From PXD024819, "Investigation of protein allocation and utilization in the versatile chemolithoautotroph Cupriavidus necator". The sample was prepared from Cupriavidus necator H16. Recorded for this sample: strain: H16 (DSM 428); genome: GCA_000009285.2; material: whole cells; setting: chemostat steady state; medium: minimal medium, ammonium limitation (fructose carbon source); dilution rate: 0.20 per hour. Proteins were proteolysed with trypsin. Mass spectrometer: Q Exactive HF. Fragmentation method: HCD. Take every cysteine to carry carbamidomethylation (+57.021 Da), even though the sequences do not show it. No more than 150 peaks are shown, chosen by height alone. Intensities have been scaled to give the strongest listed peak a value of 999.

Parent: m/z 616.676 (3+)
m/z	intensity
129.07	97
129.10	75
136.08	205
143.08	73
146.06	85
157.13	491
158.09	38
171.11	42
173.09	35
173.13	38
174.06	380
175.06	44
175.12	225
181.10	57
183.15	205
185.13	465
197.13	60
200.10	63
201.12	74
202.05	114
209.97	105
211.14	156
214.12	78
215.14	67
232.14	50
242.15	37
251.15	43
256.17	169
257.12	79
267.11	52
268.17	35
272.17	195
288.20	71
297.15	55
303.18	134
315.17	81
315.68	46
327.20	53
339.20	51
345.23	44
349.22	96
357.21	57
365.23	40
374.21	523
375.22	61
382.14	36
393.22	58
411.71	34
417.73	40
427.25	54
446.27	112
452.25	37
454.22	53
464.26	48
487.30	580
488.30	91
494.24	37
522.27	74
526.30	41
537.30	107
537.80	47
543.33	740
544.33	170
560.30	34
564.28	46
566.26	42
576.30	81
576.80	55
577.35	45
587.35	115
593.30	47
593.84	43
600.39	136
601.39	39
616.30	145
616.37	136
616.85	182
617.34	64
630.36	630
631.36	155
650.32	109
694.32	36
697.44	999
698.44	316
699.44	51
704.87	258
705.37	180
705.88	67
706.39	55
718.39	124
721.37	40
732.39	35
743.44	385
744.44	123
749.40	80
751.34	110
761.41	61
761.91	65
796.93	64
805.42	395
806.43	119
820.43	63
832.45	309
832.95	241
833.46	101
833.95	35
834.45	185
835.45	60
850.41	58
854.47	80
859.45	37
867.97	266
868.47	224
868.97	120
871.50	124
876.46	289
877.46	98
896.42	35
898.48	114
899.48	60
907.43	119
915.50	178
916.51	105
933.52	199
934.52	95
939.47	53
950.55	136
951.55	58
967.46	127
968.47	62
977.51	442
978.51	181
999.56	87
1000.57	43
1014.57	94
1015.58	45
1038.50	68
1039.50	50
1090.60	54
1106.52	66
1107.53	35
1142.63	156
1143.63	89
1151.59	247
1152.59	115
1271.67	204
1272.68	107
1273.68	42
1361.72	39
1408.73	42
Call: IAAALHEQVW(diox)PLLAAGR (confidence 0.90)
Modified residues: dioxidation on W10
Monoisotopic mass: 1847.0054 Da
Backbone bonds with an ion: 16 of 16
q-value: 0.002
Organism: Cupriavidus necator
Precursor neutral mass: 1847.006 Da
Residues the ladder does not order: none
Peak identities: internal-AG at 129.07 | internal-AA at 143.08 | a2 at 157.13 | y1-NH3 at 158.09 | y1 at 175.12 | internal-PL-CO at 183.15 | b2 at 185.13 | internal-AAG at 200.10 | internal-PL at 211.14 | internal-AAA at 214.12 | y2 at 232.14 | internal-LH at 251.15 | b3 at 256.17 | internal-HE at 267.11 | y3 at 303.18 | b4 at 327.20 | y7²⁺ at 349.22 | y4 at 374.21 | y4 M+1 at 375.22 | internal-AALH at 393.22 | b8²⁺ at 417.73 | y5 at 487.30 | y5 M+1 at 488.30 | internal-HEQV at 494.24 | b10²⁺ at 576.30 | b10²⁺ M+1 at 576.80 | b6 at 577.35 | y6 at 600.39 | y6 M+1 at 601.39 | y7 at 697.44 | y7 M+1 at 698.44 | y7 M+2 at 699.44 | y12²⁺ at 704.87 | y12²⁺ M+1 at 705.37 | y12²⁺ M+2 at 705.88 | b7 at 706.39 | y13²⁺ at 761.41 | y13²⁺ M+1 at 761.91 | y14²⁺ at 796.93 | y15²⁺ at 832.45 | y15²⁺ M+1 at 832.95 | y15²⁺ M+2 at 833.46 | y15²⁺ M+3 at 833.95 | b8 at 834.45 | b8 M+1 at 835.45 | y16-NH3²⁺ at 859.45 | y16²⁺ at 867.97 | y16²⁺ M+1 at 868.47 | y16²⁺ M+2 at 868.97 | y8-NH3 at 898.48 | y8-NH3 M+1 at 899.48 | y8 at 915.50 | y8 M+1 at 916.51 | b9 at 933.52 | b9 M+1 at 934.52 | y9 at 1014.57 | y9 M+1 at 1015.58 | y10 at 1142.63 | y10 M+1 at 1143.63 | b10 at 1151.59 | b10 M+1 at 1152.59 | y11 at 1271.67 | y11 M+1 at 1272.68 | y11 M+2 at 1273.68 | b12 at 1361.72 | y12 at 1408.73